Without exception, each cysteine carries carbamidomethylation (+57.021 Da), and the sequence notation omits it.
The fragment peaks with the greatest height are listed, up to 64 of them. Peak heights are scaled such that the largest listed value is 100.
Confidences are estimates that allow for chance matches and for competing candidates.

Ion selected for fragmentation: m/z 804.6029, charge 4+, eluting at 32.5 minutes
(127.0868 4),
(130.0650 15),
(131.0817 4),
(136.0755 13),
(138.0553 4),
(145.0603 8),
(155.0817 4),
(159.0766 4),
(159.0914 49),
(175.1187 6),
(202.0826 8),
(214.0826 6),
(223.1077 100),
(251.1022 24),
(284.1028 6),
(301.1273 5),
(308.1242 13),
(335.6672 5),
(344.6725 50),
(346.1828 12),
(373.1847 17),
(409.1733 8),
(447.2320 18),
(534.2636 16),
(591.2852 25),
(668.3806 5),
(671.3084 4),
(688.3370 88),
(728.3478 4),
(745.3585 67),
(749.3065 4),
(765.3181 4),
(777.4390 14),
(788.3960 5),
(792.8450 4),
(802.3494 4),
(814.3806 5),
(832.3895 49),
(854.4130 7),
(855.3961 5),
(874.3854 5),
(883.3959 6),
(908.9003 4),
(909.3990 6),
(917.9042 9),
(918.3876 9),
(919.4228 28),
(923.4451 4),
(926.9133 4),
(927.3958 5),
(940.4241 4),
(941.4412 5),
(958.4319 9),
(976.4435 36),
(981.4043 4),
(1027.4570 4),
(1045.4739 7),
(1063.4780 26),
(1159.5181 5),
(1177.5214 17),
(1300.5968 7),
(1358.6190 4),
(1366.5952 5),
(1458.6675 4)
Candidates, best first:
* SYGTGSETESPRNPSSAGSWNSGSSGPGSTGNR (99%)
PTMs: none
Monoisotopic mass: 3214.3784 Da
Precursor mass error: +1.3 ppm
Backbone bonds with an ion: 16 of 32
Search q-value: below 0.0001
Taxon: Homo sapiens
Precursor neutral mass: 3214.382 Da
Termini: one end was not made by the enzyme
Residues whose order the peaks leave open: S1-Y2, G5-N13, P14-W20, G31-N32
What each peak is: 127.0868 internal-GP-CO, 131.0817 internal-GT-CO, 136.0755 imm Y, 145.0603 internal-GS, 155.0817 internal-GP, 159.0766 internal-GT, 159.0914 imm W, 175.1187 y1, 202.0826 internal-NS, 223.1077 a2, 251.1022 b2, 301.1273 internal-WN, 308.1242 b3, 335.6672 y7-H2O++, 344.6725 y7++, 346.1828 y3, 373.1847 y8++, 409.1733 b4, 447.2320 y4, 534.2636 y5, 591.2852 y6, 671.3084 y7-NH3, 688.3370 y7, 745.3585 y8, 814.3806 y9-H2O, 832.3895 y9, 874.3854 b18-H2O++, 917.9042 b19-H2O++, 918.3876 b19-NH3++, 919.4228 y10, 958.4319 y11-H2O, 976.4435 y11, 1045.4739 y12-H2O, 1063.4780 y12, 1159.5181 y13-H2O, 1177.5214 y13, 1366.5952 b13

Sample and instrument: Sample origin: Homo sapiens. Digestion of the proteins employed trypsin. Recorded with HCD fragmentation (instrument: LTQ Orbitrap Elite).